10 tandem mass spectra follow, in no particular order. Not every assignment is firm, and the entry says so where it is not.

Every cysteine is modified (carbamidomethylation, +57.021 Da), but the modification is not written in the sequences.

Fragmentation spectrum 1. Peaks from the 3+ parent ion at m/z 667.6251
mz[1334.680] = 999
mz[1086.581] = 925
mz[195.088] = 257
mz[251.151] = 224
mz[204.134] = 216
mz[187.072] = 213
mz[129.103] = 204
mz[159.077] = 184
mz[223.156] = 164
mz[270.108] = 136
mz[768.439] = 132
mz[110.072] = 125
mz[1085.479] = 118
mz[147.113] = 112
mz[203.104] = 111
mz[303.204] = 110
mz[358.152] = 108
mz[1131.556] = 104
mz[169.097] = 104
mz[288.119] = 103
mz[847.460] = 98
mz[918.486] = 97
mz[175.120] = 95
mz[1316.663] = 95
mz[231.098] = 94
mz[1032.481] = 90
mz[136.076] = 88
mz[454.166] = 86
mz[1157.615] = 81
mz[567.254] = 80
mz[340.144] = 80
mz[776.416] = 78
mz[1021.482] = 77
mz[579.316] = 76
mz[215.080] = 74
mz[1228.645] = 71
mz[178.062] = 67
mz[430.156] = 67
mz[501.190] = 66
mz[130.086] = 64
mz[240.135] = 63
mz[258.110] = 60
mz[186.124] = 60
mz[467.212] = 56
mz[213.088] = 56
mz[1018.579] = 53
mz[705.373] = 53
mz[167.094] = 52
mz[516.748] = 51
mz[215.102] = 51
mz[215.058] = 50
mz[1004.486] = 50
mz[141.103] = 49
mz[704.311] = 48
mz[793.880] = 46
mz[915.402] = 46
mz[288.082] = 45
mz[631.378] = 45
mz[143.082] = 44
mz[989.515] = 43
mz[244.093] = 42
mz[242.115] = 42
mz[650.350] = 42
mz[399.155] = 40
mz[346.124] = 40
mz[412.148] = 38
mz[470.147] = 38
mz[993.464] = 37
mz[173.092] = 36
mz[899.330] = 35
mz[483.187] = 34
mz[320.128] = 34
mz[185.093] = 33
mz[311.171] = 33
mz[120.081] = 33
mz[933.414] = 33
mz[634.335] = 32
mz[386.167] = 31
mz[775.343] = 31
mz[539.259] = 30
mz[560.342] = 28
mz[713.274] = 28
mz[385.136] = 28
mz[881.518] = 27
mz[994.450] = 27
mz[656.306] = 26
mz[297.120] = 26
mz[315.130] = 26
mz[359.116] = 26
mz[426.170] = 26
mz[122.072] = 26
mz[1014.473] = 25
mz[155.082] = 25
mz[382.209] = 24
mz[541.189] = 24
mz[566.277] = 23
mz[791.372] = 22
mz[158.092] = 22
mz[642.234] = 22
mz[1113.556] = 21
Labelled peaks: -
Putative IDs: not identified
Neutral mass: 1999.853 Da

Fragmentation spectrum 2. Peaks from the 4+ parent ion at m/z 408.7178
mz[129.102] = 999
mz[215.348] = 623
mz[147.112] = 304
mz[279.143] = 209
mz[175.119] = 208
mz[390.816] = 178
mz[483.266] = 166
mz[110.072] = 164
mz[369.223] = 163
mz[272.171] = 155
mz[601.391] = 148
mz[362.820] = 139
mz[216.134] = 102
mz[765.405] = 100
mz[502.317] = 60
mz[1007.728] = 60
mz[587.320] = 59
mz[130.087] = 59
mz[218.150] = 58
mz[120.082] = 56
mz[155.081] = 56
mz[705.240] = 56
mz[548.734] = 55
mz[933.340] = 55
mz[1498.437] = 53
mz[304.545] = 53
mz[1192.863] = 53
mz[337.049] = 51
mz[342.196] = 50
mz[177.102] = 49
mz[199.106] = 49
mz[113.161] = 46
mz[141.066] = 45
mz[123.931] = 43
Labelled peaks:
175.119 y1+
272.171 y2+
369.223 y3+
483.266 y5+
765.405 y8+
279.143 b4++
Putative IDs:
#1 RREDGPRPGQGGPPR, probability 0.90
Calculated mass: 1630.8400 Da
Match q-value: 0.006
Organism: Brachypodium distachyon
Neutral mass: 1630.842 Da

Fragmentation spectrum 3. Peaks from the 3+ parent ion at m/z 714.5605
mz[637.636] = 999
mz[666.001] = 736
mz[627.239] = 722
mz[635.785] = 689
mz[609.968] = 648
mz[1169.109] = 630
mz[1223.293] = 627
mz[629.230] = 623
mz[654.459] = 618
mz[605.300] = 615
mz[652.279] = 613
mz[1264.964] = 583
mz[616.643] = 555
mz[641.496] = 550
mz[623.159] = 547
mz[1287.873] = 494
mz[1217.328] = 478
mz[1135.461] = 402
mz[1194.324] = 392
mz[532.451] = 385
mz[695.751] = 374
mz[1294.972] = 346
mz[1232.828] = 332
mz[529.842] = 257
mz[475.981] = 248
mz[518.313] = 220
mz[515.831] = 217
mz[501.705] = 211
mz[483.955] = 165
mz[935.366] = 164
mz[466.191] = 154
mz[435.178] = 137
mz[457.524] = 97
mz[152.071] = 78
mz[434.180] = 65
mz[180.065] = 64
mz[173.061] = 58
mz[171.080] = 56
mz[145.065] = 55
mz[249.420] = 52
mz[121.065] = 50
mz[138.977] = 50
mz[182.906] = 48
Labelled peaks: -
Putative IDs: no peptide assigned
Neutral mass: 2140.660 Da

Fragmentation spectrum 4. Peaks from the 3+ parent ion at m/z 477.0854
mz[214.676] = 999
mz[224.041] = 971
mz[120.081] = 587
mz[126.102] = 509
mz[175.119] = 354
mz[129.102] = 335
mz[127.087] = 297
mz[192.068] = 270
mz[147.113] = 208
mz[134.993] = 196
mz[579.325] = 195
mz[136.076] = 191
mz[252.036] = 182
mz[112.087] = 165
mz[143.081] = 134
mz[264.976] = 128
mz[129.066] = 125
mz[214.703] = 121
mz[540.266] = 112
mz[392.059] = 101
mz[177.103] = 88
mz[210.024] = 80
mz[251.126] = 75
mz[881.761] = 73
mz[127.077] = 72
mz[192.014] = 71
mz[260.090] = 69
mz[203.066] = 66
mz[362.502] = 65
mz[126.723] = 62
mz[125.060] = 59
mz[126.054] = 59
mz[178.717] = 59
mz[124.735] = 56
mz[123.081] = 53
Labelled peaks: -
Putative IDs: no confident match
Neutral mass: 1428.234 Da

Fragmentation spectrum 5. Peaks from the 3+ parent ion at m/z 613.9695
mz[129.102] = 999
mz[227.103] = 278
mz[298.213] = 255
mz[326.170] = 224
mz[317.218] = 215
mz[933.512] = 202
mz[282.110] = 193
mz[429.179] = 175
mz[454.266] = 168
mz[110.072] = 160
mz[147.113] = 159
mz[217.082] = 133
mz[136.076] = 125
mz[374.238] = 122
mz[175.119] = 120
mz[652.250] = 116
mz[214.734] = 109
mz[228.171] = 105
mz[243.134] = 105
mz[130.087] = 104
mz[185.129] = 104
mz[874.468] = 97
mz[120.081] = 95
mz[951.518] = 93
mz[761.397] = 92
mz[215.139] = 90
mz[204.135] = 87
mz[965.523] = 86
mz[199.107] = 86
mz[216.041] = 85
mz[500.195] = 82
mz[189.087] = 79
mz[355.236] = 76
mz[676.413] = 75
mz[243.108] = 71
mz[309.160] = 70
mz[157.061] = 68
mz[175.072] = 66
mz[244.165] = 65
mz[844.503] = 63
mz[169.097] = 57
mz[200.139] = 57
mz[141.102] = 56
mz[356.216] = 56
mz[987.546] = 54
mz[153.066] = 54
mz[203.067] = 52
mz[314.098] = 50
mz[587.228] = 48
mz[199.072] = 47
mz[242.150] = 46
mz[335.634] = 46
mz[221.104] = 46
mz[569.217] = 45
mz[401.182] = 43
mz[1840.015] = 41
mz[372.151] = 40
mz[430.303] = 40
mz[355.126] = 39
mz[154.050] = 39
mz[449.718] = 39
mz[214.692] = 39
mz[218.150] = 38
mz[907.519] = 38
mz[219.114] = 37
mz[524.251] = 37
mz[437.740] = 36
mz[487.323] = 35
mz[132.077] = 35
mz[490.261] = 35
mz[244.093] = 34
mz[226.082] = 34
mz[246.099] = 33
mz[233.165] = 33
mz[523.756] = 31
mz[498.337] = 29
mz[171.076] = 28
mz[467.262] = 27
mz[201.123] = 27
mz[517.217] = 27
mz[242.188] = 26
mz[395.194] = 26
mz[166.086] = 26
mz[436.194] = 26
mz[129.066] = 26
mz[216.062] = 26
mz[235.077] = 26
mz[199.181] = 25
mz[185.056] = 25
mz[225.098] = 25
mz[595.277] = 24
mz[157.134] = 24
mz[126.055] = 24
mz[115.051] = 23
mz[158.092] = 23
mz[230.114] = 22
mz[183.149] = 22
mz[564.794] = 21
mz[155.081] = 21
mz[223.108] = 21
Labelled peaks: -
Putative IDs: unassigned
Neutral mass: 1838.887 Da

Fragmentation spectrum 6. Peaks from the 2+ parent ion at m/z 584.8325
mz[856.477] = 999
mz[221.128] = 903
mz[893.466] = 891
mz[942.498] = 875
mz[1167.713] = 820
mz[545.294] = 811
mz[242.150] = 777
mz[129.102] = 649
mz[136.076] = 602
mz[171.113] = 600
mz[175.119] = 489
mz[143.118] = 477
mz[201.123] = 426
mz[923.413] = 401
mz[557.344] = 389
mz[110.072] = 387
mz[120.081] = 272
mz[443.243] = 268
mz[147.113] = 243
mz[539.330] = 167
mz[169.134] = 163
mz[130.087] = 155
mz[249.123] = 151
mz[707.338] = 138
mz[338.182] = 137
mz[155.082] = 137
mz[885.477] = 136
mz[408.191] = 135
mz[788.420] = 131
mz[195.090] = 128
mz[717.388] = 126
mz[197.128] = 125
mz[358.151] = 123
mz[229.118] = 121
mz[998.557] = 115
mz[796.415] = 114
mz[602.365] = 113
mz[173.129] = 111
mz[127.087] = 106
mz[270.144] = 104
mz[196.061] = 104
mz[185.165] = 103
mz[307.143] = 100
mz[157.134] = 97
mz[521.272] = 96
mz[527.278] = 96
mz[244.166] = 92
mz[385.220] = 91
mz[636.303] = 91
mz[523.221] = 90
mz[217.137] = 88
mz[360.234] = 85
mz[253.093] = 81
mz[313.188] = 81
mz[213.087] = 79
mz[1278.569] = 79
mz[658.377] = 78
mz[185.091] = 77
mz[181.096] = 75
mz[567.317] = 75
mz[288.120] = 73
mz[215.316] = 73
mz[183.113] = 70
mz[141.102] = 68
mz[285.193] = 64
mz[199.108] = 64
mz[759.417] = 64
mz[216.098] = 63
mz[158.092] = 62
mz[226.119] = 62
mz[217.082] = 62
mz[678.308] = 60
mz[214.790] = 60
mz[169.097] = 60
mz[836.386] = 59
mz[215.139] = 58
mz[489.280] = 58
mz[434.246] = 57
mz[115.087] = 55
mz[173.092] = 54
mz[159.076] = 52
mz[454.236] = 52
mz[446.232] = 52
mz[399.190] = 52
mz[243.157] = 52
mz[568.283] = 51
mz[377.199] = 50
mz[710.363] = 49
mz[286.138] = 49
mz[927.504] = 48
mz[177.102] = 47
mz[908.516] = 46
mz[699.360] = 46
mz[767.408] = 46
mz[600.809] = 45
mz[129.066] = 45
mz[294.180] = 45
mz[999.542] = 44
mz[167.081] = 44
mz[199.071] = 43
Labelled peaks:
147.113 y1+
377.199 y3+
545.294 y5+
658.377 y6+
759.417 y7+
856.477 y8+
998.557 y10+
171.113 b2+
242.150 b3+
313.188 b4+
129.102 y1-H2O+
130.087 y1-NH3+
527.278 y5-H2O+
143.118 a2+
285.193 a4+
270.144 internal-APT
399.190 internal-PATE
Putative IDs:
#1 AVAAPTIPATEK, probability 0.99
Calculated mass: 1167.6499 Da
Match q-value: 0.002
Organism: Brachypodium distachyon
Neutral mass: 1167.650 Da

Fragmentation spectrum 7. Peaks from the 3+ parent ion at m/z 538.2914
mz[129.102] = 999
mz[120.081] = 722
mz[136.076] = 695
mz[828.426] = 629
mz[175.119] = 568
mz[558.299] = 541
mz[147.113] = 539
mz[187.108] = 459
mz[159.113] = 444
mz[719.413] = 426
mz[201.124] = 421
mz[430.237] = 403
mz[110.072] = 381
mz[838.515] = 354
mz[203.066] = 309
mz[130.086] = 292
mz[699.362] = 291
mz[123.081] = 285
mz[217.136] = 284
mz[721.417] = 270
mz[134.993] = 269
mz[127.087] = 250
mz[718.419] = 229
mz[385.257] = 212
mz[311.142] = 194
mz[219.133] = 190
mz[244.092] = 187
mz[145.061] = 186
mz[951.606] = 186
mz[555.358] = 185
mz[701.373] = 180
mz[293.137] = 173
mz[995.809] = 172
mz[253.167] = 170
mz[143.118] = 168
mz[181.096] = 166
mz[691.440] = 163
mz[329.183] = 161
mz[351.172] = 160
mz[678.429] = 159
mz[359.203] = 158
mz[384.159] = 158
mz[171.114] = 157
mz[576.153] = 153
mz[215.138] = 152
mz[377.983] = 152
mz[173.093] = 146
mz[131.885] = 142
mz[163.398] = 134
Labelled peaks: -
Putative IDs: none found
Neutral mass: 1611.852 Da

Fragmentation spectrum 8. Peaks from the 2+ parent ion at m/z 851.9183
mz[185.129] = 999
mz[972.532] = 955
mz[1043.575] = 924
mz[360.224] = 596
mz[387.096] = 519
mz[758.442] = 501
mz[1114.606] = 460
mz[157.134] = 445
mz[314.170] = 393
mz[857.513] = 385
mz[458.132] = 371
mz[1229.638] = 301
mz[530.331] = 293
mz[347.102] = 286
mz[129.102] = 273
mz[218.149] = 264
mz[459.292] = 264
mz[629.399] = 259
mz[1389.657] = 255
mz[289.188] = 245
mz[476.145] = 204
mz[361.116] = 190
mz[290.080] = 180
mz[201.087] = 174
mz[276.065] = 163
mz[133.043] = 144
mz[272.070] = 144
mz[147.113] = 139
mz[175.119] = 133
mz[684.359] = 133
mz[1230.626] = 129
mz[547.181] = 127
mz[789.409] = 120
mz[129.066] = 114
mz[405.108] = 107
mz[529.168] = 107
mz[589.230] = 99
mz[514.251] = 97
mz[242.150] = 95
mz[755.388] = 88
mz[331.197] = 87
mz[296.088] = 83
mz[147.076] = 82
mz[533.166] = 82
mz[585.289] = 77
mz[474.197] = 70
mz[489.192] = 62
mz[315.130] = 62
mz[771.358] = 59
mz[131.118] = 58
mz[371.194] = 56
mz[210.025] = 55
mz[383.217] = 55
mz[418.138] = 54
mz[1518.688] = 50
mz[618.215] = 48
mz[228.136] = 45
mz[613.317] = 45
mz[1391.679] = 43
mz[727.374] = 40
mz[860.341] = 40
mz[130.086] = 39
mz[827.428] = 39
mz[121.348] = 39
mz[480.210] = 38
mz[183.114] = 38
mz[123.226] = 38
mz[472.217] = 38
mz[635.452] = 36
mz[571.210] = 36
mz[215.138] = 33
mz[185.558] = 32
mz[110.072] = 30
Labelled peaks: -
Putative IDs: unassigned
Neutral mass: 1701.822 Da

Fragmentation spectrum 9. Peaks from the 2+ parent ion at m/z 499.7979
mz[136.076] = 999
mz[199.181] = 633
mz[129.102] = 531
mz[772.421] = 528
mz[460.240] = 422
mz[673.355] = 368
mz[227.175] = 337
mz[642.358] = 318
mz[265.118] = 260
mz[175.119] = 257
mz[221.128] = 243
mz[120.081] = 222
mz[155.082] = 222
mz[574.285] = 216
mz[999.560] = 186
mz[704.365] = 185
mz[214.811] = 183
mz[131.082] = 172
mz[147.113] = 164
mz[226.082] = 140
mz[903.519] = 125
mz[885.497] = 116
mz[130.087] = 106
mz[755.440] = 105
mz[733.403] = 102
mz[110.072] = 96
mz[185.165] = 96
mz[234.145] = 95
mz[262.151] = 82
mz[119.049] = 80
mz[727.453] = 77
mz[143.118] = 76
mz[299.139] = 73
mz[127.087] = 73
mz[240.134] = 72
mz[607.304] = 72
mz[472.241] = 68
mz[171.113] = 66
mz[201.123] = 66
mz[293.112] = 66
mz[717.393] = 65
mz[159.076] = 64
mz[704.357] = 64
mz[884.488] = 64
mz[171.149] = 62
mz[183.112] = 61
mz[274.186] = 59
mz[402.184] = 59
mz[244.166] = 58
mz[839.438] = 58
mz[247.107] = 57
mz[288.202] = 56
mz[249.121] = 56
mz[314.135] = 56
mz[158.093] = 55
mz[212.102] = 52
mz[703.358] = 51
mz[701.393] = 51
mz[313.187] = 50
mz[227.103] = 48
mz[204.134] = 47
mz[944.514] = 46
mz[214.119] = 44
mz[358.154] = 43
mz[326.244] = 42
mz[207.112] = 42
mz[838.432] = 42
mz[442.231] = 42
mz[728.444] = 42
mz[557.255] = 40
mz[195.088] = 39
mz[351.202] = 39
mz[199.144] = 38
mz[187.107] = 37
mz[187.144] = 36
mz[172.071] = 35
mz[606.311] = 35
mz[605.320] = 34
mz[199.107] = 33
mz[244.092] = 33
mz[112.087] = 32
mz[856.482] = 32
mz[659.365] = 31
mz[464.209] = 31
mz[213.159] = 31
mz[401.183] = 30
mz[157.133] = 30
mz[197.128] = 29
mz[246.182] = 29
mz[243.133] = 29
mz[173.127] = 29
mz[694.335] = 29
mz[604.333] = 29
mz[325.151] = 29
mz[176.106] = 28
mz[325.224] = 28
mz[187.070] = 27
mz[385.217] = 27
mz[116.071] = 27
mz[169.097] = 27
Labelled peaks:
147.113 y1+
234.145 y2+
460.240 y4+
574.285 y5+
673.355 y6+
772.421 y7+
885.497 y8+
227.175 b2+
326.244 b3+
129.102 y1-H2O+
130.087 y1-NH3+
442.231 y4-H2O+
557.255 y5-NH3+
199.181 a2+
313.187 internal-VVN
314.135 internal-PES
Putative IDs:
#1 LLVVNPESK, probability 0.99
Calculated mass: 997.5808 Da
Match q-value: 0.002
Organism: Brachypodium distachyon
Neutral mass: 997.581 Da

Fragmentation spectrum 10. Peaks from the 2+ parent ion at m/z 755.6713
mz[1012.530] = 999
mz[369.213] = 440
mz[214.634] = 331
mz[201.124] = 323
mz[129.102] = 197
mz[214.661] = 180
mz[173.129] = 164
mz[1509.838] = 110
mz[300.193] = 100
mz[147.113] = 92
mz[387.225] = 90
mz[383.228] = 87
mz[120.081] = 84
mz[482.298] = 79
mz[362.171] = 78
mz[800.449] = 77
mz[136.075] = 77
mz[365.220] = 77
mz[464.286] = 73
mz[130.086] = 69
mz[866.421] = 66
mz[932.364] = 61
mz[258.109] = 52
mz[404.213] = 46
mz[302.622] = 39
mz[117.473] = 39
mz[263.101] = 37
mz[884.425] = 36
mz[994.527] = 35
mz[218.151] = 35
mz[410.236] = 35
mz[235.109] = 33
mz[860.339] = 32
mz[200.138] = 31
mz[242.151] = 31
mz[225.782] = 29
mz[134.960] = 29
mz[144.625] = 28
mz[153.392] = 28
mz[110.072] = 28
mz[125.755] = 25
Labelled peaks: -
Putative IDs: no reliable match
Neutral mass: 1509.328 Da

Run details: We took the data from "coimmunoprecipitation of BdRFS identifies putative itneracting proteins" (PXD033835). The sample derives from Brachypodium distachyon. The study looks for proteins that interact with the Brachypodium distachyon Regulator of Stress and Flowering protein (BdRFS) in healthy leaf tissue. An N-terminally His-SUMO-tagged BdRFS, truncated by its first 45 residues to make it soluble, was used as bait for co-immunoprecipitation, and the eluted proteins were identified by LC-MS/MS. The protein sample was treated with trypsin for digestion. Analysis was carried out on Q Exactive HF. Where isotope peaks gave a fragment's charge, it was converted to its singly charged m/z.